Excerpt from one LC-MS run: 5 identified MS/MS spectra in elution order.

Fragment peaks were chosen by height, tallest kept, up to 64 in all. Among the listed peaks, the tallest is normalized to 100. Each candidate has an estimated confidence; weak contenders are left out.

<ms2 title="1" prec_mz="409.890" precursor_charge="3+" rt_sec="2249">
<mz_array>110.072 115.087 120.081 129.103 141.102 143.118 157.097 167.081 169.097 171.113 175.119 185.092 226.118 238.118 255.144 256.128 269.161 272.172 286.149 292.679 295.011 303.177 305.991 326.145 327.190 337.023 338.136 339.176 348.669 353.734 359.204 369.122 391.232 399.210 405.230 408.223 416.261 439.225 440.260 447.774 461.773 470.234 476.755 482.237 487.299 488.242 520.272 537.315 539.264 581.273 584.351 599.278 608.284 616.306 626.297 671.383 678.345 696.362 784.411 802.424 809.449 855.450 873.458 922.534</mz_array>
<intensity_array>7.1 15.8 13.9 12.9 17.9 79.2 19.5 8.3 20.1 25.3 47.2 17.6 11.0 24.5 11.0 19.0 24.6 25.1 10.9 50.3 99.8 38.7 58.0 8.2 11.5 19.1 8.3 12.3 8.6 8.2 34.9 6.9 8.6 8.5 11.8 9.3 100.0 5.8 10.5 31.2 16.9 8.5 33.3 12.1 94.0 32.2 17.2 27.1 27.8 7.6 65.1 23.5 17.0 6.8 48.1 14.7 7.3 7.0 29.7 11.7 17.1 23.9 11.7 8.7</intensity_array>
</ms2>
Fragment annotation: 416.26 y3; 487.30 y4; 143.12 a2; 584.35 y5; 292.68 y5(2+); 626.30 b7-H2O; 175.12 y1; 303.18 y2; 476.76 y9-H2O(2+); 784.41 y7-H2O; 539.26 b6-H2O; 171.11 b2; 238.12 internal SPA-H2O; 855.45 y8-H2O; 169.10 internal PA; 157.10 internal SP-CO; 256.13 internal SPA; 141.10 internal PA-CO; 185.09 internal SP; 520.27 y10-H2O(2+); 671.38 y6; 802.42 y7; 873.46 y8; 327.19 y6-H2O(2+); 286.15 y2-NH3; 408.22 b5-H2O; 167.08 internal SP-H2O
Likeliest peptide: GLSPAMSPALQR
Assignment confidence: 99%
Other possibilities: none in contention
Observed mass: 1226.648 Da

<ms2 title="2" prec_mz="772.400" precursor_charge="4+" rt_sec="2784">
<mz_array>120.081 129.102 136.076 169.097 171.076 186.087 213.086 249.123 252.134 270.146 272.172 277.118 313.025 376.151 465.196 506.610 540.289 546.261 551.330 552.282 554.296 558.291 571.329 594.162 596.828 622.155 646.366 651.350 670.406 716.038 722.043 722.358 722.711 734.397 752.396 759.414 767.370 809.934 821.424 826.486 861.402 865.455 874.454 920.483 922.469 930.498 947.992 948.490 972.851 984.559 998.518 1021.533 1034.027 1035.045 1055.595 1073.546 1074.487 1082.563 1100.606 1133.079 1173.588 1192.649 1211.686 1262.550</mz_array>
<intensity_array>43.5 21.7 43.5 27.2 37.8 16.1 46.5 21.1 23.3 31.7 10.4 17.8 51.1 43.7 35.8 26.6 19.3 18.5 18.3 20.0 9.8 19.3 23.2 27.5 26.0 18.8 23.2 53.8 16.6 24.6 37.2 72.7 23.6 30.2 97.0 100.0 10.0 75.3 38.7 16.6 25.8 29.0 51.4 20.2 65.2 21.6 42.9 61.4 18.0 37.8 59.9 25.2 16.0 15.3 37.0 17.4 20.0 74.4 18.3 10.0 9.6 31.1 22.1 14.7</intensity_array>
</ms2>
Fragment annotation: 759.41 y15(2+); 809.93 y16(2+); 1082.56 y21(2+); 948.49 y18(2+) M+1; 998.52 y19(2+); 651.35 internal PPPPYV; 874.45 y17(2+); 136.08 imm(Y); 120.08 imm(F); 947.99 y18(2+); 984.56 y10; 722.04 y21(3+); 1055.60 y11; 270.15 internal TPA; 1192.65 y12; 865.46 y17-H2O(2+); 169.10 internal PA; 506.61 y15(3+); 596.83 y12(2+); 252.13 internal TPA-H2O; 646.37 y13(2+); 571.33 y5; 249.12 internal TF; 552.28 internal PPPPY; 558.29 internal PPYVT; 540.29 y16(3+); 277.12 internal FE; 1073.55 b10-H2O; 670.41 y6; 826.49 y8; 1034.03 y20(2+); 272.17 y2; 1133.08 y22(2+); 554.30 y5-NH3
Likeliest peptide: [+42.0106]-EPPPPYVTPATFETPEVHAGTGVVGNKPR
Assignment confidence: 90%
Other possibilities: none in contention
Observed mass: 3085.571 Da

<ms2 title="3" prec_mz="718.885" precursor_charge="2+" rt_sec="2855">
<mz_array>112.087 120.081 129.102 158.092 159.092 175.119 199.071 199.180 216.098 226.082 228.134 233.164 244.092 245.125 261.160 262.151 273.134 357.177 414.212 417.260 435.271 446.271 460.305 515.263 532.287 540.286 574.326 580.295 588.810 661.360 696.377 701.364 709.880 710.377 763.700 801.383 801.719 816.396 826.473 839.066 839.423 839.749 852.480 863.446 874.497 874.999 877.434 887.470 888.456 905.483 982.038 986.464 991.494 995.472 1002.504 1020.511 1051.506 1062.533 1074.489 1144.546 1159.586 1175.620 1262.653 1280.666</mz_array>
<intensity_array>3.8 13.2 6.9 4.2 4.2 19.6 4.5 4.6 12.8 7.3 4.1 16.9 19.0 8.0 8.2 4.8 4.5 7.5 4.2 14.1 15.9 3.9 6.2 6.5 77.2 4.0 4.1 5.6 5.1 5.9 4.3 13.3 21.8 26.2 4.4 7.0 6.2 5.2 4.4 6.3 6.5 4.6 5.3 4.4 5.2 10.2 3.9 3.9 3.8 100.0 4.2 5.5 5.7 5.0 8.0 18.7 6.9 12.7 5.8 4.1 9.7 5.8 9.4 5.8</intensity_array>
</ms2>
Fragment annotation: 905.48 y8; 532.29 b4; 710.38 p-NH3(2+); 709.88 p-H2O(2+); 175.12 y1; 1020.51 y9; 233.16 a2; 417.26 b3; 120.08 imm(F); 216.10 internal SQ; 1062.53 b9; 1159.59 y10-NH3; 1262.65 b11; 261.16 b2; 245.13 y2-NH3; 1002.50 y9-H2O; 515.26 b4-NH3; 661.36 y6; 1175.62 b10; 991.49 b8; 580.30 y10-NH3(2+); 588.81 y10(2+); 262.15 y2; 863.45 b7; 158.09 y1-NH3; 574.33 y5; 446.27 y4; 887.47 y8-H2O; 888.46 y8-NH3; 112.09 imm(R-NH3)
Likeliest peptide: FLRDPFSQALSR
Assignment confidence: 99%
Other possibilities: none in contention
Observed mass: 1435.755 Da

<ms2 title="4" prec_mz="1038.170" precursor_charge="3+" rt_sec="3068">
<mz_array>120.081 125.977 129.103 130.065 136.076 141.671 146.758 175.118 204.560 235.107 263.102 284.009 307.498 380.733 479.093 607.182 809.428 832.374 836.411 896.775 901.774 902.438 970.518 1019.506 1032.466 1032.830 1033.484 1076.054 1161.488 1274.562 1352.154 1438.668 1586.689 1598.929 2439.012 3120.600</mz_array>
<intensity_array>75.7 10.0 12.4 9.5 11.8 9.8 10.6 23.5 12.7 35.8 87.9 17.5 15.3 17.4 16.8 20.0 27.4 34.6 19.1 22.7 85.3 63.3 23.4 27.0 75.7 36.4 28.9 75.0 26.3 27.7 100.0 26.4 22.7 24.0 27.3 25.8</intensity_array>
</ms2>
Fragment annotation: 1352.15 y23(2+); 263.10 b2; 901.77 y23(3+); 1032.47 y9; 120.08 imm(F); 235.11 a2; 832.37 y7; 1274.56 y11; 1161.49 y10; 175.12 y1; 136.08 imm(Y)
Likeliest peptide: DFFPDVEKLQAQKEYLEAEENGDLER
Assignment confidence: 90%
Other possibilities: none in contention
Observed mass: 3111.488 Da

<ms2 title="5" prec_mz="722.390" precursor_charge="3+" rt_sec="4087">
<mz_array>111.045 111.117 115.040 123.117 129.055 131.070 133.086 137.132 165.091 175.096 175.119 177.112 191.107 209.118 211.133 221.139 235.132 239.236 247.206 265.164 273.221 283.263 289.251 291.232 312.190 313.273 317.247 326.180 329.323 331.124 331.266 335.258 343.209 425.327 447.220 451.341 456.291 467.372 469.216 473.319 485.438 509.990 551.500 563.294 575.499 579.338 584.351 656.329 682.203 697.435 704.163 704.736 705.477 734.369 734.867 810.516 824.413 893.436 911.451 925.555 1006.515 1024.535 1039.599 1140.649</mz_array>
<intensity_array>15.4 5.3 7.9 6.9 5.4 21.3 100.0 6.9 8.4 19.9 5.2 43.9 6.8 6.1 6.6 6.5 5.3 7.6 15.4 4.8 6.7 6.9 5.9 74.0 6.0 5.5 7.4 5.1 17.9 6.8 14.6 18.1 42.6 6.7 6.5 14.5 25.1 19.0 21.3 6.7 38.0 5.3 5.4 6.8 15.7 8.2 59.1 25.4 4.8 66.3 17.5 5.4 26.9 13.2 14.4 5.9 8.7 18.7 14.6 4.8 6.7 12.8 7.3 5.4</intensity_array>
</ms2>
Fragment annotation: 697.44 y6; 584.35 y5; 343.21 y3; 656.33 b6; 456.29 y4; 893.44 b9-H2O; 911.45 b9; 1024.54 b10; 824.41 b8; 1039.60 y9; 331.12 internal TDN; 1006.52 b10-H2O; 312.19 b3; 810.52 y7; 1140.65 y10; 175.12 y1; 326.18 y3-NH3
Likeliest peptide: TPLTQDPASITDNLLQLPAR via the M+1 peak
Assignment confidence: 90%
Other possibilities: none in contention
Observed mass: 2164.148 Da (M+1 peak)

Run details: The sample analysed here came from Homo sapiens. Digestion enzyme: trypsin. Fragmented by HCD.